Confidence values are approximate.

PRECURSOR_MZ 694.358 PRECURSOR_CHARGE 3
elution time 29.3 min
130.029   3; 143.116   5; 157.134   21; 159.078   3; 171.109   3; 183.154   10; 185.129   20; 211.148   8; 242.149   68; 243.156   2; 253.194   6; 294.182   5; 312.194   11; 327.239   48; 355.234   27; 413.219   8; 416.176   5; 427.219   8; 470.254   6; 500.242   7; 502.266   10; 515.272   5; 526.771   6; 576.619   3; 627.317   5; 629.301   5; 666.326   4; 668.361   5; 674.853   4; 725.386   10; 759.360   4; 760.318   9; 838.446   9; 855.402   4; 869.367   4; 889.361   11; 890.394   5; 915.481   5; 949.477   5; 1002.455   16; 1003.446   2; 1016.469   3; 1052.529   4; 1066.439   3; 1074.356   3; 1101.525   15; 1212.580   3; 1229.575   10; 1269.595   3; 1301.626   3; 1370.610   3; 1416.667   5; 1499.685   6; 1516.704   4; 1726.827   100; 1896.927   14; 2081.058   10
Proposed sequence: ALGLPITDAQVLEMESHEK, 99%
Mods: none; Monoisotopic mass: 2080.0511 Da; Share of listed intensity explained: 71%; Bonds covered: 12 of 18; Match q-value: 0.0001; Neutral mass: 2080.052 Da
Fragment annotation: 157.134 a2 | 185.129 b2 | 242.149 b3 | 327.239 a4 | 355.234 b4 | 413.219 y3 | 416.176 internal TDAQ | 427.219 internal PITD | 500.242 y4 | 629.301 y5 | 760.318 y6 | 855.402 y15-NH3^2 | 889.361 y7 | 1002.455 y8 | 1101.525 y9 | 1212.580 y10-NH3 | 1229.575 y10 | 1499.685 y13-NH3 | 1516.704 y13 | 1726.827 y15 | 1896.927 y17 | 2081.058 prec

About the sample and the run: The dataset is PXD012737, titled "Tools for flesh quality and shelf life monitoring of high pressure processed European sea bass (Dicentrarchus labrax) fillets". The sample was sourced from Dicentrarchus labrax. Conditions of this sample: run type: pooled QC. Proteolytic enzyme: trypsin. The mass spectrometer was TripleTOF 5600.